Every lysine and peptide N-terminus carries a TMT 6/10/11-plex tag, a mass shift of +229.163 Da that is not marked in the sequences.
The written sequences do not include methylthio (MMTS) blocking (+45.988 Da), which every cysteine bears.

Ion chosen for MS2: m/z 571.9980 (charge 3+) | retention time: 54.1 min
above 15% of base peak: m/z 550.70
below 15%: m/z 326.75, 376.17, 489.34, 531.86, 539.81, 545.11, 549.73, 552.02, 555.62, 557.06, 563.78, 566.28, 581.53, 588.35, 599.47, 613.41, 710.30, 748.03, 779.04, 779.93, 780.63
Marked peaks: 489.34 [y2] | 563.78 [b9^2+] | 613.41 [b10^2+]
What it could be:
  PDSGNPLDTVLK (likely)

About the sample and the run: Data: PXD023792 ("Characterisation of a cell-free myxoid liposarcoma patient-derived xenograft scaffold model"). Species: Homo sapiens. Decellularised scaffolds were homogenised, lysed in SDS/TEAB, reduced, alkylated (MMTS) and trypsin-digested by FASP, then TMT-labelled and analysed by LC-MS/MS on an Orbitrap Fusion. The sample: material: decellularised tumour scaffold; clinical group: myxoid liposarcoma. The enzyme used for digestion was trypsin. Precursors were fragmented using CID; instrument: Orbitrap Fusion. Low-resolution MS/MS; allow 0.5 m/z on fragment masses.